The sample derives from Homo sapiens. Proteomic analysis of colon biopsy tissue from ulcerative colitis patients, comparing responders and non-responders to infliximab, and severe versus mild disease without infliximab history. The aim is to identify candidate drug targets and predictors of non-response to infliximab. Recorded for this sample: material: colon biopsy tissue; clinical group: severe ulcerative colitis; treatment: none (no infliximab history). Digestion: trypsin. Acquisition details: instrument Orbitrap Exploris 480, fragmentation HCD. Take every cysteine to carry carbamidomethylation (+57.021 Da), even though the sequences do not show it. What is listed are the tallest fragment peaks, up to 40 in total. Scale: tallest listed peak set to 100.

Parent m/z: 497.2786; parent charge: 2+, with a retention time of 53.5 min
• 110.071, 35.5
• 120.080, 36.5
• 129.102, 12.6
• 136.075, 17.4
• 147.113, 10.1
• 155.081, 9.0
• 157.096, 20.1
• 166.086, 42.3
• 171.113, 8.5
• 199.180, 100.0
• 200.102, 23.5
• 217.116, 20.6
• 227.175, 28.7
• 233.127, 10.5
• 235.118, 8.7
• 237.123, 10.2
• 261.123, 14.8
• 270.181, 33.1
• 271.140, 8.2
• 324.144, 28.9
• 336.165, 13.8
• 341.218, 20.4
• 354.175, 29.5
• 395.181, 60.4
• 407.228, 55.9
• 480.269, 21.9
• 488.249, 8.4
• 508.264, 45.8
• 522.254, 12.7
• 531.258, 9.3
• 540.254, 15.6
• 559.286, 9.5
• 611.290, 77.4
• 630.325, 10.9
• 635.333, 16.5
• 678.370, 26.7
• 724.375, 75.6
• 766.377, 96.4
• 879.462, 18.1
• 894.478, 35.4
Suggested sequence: VGIIAWHPT
Probability: 0.99
Modified residues: none; Molecular formula: C48H72N12O11; Mass error: -1.7 ppm; Bond coverage: 7 of 8; Taxon: Homo sapiens; Measured neutral mass: 992.543 Da; Cleavage: one end was not made by the enzyme; Order taken from the database: P8-T9
Annotated peaks:
• 110.071, 35.5 [imm(H)]
• 120.080, 36.5 [unassigned]
• 129.102, 12.6 [a2+]
• 136.075, 17.4 [unassigned]
• 147.113, 10.1 [unassigned]
• 155.081, 9.0 [unassigned]
• 157.096, 20.1 [b2+]
• 166.086, 42.3 [unassigned]
• 171.113, 8.5 [unassigned]
• 199.180, 100.0 [unassigned]
• 200.102, 23.5 [unassigned]
• 217.116, 20.6 [y2+]
• 227.175, 28.7 [unassigned]
• 233.127, 10.5 [unassigned]
• 235.118, 8.7 [unassigned]
• 237.123, 10.2 [unassigned]
• 261.123, 14.8 [unassigned]
• 270.181, 33.1 [b3+]
• 271.140, 8.2 [unassigned]
• 324.144, 28.9 [unassigned]
• 336.165, 13.8 [y3-H2O+]
• 341.218, 20.4 [unassigned]
• 354.175, 29.5 [y3+]
• 395.181, 60.4 [int AWH]
• 407.228, 55.9 [unassigned]
• 480.269, 21.9 [unassigned]
• 488.249, 8.4 [unassigned]
• 508.264, 45.8 [int IAWH]
• 522.254, 12.7 [unassigned]
• 531.258, 9.3 [unassigned]
• 540.254, 15.6 [y4+]
• 559.286, 9.5 [unassigned]
• 611.290, 77.4 [y5+]
• 630.325, 10.9 [unassigned]
• 635.333, 16.5 [unassigned]
• 678.370, 26.7 [unassigned]
• 724.375, 75.6 [y6+]
• 766.377, 96.4 [unassigned]
• 879.462, 18.1 [unassigned]
• 894.478, 35.4 [y8+]